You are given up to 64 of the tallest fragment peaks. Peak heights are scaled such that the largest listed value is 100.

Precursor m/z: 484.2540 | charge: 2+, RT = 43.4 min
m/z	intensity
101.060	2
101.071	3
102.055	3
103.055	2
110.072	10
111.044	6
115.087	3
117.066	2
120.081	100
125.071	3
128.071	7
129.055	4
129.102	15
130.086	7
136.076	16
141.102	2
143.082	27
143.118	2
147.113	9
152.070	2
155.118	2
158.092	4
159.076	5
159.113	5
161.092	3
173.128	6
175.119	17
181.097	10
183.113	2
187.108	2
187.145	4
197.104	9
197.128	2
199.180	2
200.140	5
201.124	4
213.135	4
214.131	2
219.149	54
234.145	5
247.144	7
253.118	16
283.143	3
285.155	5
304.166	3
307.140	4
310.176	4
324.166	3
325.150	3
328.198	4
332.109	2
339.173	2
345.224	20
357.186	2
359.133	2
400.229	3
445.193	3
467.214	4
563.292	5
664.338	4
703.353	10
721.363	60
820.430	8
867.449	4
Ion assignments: 175.12: y1, 345.22: y3, 563.29: y4, 664.34: y5, 721.36: y6, 820.43: y7, 247.14: b2, 304.17: b3, 158.09: y1-NH3, 328.20: y3-NH3, 703.35: y6-H2O, 219.15: a2, 159.08: internal GT, 120.08: imm(F)
Shortlist:
1. FVGTW[Dioxidation]GLR: good
Mods: dioxidation on W5
Molecular formula: C45H66N12O12
Theoretical neutral mass: 966.4923 Da
Matched intensity: 54%
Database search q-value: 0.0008
Organism: Drosophila melanogaster
Precursor neutral mass: 966.493 Da
Order not shown by the fragments: G6-L7

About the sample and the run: Organism of origin: Drosophila melanogaster. Proteins were subjected to digestion with trypsin. Run on Q Exactive, fragmented with HCD.